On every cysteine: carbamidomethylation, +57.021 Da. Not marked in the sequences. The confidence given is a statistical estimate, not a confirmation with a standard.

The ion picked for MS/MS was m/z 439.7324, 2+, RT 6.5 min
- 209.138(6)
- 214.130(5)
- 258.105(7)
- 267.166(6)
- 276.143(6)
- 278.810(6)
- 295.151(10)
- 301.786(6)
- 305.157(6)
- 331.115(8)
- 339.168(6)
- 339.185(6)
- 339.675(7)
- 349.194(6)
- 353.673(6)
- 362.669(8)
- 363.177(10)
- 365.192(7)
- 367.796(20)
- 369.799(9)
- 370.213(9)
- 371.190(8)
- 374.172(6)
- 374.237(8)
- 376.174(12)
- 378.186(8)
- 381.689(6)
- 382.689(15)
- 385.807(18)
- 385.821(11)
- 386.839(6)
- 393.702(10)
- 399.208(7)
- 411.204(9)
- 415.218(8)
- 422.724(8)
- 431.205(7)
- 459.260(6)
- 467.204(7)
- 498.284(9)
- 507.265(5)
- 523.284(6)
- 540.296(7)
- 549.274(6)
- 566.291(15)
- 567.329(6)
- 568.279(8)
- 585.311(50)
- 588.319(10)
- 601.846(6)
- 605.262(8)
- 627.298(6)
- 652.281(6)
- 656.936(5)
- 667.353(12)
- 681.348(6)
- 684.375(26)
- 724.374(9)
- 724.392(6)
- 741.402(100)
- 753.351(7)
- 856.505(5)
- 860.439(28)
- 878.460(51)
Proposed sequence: HGVSVSHR (prob. 0.99)
PTMs: none
Bonds covered: 5 of 7
Protein's organism: Caulobacter vibrioides
Observed mass: 877.450 Da
Residues the ladder does not order: S6-R8
What each peak is: b3-H2O at 276.143, y2-NH3 at 295.151, b4-H2O at 363.177, y3 at 399.208, y4 at 498.284, b6-H2O at 549.274, y5-NH3 at 568.279, y5 at 585.311, y6-NH3 at 667.353, y6 at 684.375, y7-NH3 at 724.374, y7 at 741.402, precursor at 878.460

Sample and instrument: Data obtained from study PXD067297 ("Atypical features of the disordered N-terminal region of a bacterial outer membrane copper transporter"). Biological source: Caulobacter vibrioides NA1000. Sample conditions: strain: NA1000; medium: PYE. Enzymatic digestion was performed using trypsin. The mass spectrometer used for acquisition was timsTOF Pro.